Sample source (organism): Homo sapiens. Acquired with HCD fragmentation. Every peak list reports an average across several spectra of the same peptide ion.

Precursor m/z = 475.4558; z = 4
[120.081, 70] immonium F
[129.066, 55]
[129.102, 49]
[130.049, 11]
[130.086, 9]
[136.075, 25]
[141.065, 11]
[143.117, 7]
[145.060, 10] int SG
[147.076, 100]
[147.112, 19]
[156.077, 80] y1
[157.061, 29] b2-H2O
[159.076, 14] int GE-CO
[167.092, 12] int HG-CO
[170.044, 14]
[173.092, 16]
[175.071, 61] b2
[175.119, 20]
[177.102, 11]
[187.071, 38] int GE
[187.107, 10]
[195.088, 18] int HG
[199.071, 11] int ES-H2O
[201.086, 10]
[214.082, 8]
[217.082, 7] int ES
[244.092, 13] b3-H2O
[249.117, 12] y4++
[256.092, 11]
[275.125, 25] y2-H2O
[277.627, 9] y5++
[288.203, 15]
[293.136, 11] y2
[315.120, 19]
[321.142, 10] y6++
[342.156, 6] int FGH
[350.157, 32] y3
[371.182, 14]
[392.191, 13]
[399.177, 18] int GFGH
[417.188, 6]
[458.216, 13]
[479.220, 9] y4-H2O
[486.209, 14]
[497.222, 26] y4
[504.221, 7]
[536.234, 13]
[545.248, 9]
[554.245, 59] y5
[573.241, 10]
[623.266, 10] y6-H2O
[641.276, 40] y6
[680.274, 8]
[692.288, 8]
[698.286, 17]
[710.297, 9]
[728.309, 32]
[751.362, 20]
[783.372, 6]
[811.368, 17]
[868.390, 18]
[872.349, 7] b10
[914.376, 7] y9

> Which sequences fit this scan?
{"SSSSGQHGSGLGESSGFGHH": "99%"}

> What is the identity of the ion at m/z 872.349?
Identity of m/z 872.349: b10 - the first 10 residues (SSSSGQHGSG), charge 1+.